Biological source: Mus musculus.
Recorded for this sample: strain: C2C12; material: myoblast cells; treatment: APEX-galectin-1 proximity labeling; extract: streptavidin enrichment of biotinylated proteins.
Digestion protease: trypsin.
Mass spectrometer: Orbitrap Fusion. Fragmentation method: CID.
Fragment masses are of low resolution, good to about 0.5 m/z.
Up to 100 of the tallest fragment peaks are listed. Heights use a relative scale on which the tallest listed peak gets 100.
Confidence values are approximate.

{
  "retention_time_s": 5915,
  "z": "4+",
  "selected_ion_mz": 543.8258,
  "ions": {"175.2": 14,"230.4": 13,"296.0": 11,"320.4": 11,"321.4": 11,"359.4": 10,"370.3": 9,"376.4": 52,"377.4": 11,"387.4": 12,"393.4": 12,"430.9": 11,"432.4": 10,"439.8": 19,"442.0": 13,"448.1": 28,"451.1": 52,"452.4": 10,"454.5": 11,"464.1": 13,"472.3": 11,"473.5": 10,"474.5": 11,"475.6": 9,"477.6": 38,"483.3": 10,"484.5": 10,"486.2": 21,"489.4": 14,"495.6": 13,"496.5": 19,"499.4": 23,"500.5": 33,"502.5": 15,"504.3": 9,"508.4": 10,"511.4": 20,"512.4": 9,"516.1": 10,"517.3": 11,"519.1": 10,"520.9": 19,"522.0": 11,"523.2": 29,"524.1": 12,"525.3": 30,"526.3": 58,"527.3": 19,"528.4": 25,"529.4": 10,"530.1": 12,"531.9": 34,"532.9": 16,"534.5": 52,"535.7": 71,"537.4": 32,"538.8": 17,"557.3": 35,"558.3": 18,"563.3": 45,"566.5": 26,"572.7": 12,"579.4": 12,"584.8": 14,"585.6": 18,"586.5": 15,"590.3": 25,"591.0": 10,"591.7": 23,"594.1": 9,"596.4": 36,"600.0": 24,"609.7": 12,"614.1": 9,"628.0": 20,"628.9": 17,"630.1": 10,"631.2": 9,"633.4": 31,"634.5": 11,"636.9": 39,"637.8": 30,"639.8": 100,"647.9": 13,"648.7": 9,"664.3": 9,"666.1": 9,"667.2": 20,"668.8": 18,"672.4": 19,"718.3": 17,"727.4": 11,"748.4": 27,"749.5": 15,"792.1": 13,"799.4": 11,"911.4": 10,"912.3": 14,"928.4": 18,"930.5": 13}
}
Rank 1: TGVEVGK(tmt)PTHFTVLTK(tmt)
Posterior probability: 98%
Next best: none in contention
Formula: C94[13C]8H168N22[15N]2O27; Monoisotopic mass: 2171.2720 Da; Precursor mass error: +1.0 ppm; Share of listed intensity explained: 17%; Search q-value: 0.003; From protein: Filamin-C (Flnc, Q8VHX6); Protein positions: 881-896; Measured neutral mass: 2171.274 Da
Annotated peaks:
376.4 → y1+
377.4 → y1+ iso1
387.4 → b4+
451.1 → b7++
477.6 → y2+
486.2 → b5+
499.4 → b8++
563.3 → y11+++
596.4 → y12+++
636.9 → y9++
792.1 → b13++